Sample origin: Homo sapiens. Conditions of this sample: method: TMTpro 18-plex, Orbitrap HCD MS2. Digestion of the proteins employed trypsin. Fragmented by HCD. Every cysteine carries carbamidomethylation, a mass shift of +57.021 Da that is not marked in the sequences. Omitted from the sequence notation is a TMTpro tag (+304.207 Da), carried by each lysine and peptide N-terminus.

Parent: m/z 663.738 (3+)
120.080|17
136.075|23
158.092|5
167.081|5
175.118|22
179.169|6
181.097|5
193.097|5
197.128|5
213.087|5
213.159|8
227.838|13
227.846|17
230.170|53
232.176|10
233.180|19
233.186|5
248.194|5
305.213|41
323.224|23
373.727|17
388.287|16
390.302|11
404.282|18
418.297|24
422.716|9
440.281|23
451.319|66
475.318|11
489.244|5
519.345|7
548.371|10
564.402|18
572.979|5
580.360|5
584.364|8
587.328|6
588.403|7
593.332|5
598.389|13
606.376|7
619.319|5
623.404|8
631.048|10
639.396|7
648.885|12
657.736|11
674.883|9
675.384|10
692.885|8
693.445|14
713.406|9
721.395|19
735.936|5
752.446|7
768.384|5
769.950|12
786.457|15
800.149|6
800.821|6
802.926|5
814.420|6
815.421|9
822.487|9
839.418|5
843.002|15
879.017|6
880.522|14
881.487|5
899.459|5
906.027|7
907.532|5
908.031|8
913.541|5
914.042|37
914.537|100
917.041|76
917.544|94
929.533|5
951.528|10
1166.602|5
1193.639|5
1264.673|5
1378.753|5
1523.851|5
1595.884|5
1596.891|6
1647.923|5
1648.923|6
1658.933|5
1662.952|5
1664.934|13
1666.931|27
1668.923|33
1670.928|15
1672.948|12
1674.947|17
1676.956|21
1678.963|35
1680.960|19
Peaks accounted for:
y1: 451.319
y2: 564.402
y3: 693.445
y4: 822.487
y5: 951.528
y7^2+: 735.936
y8^2+: 786.457
b1: 418.297
b2: 519.345
b3: 606.376
b5^2+: 584.364
b6^2+: 648.885
b7^2+: 713.406
b8^2+: 769.950
a1: 390.302
prec-H2O^3+: 657.736
intact tag: 305.213
Peptide call: LTSKEEELK
Chance of being right: 0.99
Formula: C70[13C]21H156N14[15N]6O27
Calculated mass: 1988.1975 Da
Source protein: Kinectin (KTN1, Q86UP2)
Location: 630-638
Organism: Homo sapiens
Residues whose order the peaks leave open: none